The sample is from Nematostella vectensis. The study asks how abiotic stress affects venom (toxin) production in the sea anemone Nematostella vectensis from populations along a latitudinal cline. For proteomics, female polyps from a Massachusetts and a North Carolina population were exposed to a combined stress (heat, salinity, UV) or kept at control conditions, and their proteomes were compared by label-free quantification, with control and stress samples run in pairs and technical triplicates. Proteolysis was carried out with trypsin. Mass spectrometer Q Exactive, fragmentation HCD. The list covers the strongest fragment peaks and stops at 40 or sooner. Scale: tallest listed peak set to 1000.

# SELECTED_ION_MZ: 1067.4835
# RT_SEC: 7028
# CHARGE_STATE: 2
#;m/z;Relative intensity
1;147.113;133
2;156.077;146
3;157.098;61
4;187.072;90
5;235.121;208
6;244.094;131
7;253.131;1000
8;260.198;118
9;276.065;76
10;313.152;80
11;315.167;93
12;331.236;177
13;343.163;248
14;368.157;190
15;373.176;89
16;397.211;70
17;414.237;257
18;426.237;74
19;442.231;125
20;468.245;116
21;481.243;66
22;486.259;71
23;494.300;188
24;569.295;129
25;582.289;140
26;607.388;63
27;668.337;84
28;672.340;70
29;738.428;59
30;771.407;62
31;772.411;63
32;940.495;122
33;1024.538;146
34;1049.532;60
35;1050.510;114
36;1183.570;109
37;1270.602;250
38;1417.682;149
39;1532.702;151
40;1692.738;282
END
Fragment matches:
147.113 → y1 +K
260.198 → y2 +L
331.236 → y3 +A
494.300 → y4 +Y
607.388 → y5 +L
738.428 → y6 +M
1183.570 → y10
1270.602 → y11 +S
1417.682 → y12 +F
1532.702 → y13 +D
1692.738 → y14 +C(cam)
157.098 → b2 +VG
343.163 → b4 +EG
442.231 → b5 +V
315.167 → a4
414.237 → a5
244.094 → internal-GEG
Shortlist:
* VGEGVC(cam)DFSNESDMLYALK | 0.99
Chemical formula: C91H140N22O33S2
Theoretical neutral mass: 2132.9395 Da
Mass error: +6.1 ppm
Share of listed intensity explained: 44%
Bond coverage: 13 of 18
Neutral mass: 2132.952 Da
Residues the ladder does not order: V1-G2, E3-G4, N10-D13